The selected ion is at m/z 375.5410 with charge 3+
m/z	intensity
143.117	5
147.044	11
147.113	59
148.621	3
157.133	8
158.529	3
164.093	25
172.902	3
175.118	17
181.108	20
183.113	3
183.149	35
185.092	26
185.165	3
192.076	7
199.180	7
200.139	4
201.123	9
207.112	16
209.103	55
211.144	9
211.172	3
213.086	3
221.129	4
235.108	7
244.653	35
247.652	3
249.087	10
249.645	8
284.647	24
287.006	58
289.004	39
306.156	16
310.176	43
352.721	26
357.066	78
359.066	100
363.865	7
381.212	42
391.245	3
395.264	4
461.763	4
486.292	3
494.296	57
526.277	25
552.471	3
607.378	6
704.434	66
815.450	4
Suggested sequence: DPAHPILAYK (0.99)
Chemical formula: C53H81N13O14; Theoretical neutral mass: 1123.6026 Da; Error: -1.3 ppm; Bond coverage: 7 of 9; Protein: Extracellular serine/threonine protein kinase CeFam20 (famk-1, Q9XTW2); Protein positions: 441-450; Organism: Caenorhabditis elegans
Identified fragments: 147.113 y1+ +K, 310.176 y2+ +Y, 381.212 y3+ +A, 494.296 y4+ +L, 247.652 y4++, 607.378 y5+ +I, 704.434 y6+ +P, 352.721 y6++, 213.086 b2+ +DP, 185.092 a2+, 306.156 internal PAH, 395.264 internal PILA

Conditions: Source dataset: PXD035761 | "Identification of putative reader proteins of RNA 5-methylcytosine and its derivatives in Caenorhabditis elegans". Source species: Caenorhabditis elegans. Proteolysis was carried out with trypsin. The measurements were made on Q Exactive. Peaks come from MaxQuant's processed lists, in which most multiply charged fragments are given as 1+.